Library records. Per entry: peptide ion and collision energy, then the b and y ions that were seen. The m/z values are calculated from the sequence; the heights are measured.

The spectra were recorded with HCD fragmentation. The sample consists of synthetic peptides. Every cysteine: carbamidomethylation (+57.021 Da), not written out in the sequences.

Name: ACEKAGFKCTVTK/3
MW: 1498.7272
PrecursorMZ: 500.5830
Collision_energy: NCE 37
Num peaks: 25
147.113 71 y1
232.075 56 b2
248.160 100 y2
304.657 5 y5++
347.229 20 y3
368.705 7 y6++
442.239 5 y7++
446.721 2 b8++
448.277 31 y4
470.750 10 y8++
489.213 15 b4
506.268 22 y9++
526.736 4 b9++
560.250 13 b5
570.316 31 y10++
608.307 83 y5
617.271 11 b6
634.837 25 y11++
714.852 36 y12++
736.402 33 y6
764.340 23 b7
883.471 9 y7
940.492 33 y8
1011.529 38 y9
1139.624 4 y10

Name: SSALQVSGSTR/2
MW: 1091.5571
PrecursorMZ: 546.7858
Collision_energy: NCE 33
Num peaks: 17
175.071 9 b2
175.119 10 y1
246.108 42 b3
254.130 1 y5++
276.167 4 y2
359.193 20 b4
363.199 4 y3
367.693 2 y7++
420.220 21 y4
424.235 4 y8++
487.251 6 b5
507.252 83 y5
586.320 5 b6
606.321 93 y6
734.379 100 y7
847.463 29 y8
918.500 14 y9

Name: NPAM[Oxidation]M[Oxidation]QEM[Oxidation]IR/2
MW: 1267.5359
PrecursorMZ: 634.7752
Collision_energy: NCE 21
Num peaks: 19
175.119 10 y1
212.103 17 b2
283.140 8 b3
288.203 4 y2
430.175 9 b4
435.238 6 y3
493.709 7 y7++
529.227 42 y8++
564.281 7 y4
577.211 3 b5
577.754 100 y9++
692.340 8 y5
705.269 4 b6
834.312 3 b7
839.375 13 y6
981.347 2 b8
986.410 26 y7
1057.448 10 y8
1094.432 6 b9

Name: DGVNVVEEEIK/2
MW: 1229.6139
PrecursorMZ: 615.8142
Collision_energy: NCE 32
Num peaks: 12
147.113 18 y1
173.056 14 b2
260.197 17 y2
272.124 28 b3
386.167 20 b4
389.239 8 y3
485.235 17 b5
518.282 20 y4
647.325 42 y5
746.393 100 y6
845.461 32 y7
959.504 76 y8

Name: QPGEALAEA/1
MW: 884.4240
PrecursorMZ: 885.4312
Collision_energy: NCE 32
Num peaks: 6
412.183 33 b4
483.220 67 b5
596.304 56 b6
667.341 44 b7
757.373 44 y8
796.384 100 b8

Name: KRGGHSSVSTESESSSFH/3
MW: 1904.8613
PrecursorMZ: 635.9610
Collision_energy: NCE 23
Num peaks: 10
156.077 50 y1
405.222 100 b8++
448.738 50 b9++
499.262 25 b10++
563.784 75 b11++
607.300 25 b12++
671.821 25 b13++
780.316 50 y7
875.903 50 b17++
1097.438 50 y10

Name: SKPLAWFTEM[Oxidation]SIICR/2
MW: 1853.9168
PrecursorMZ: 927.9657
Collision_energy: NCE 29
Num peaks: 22
175.119 5 y1
216.134 14 b2
335.150 11 y2
426.271 2 b4
448.234 12 y3
497.308 9 b5
561.318 2 y4
648.350 5 y5
683.388 12 b6
715.334 6 y11++
795.385 7 y6
820.402 100 y13++
830.456 8 b7
884.450 2 y14++
924.428 14 y7
931.504 2 b8
1025.475 30 y8
1172.544 40 y9
1294.614 15 b11
1358.623 32 y10
1429.660 18 y11
1639.797 7 y13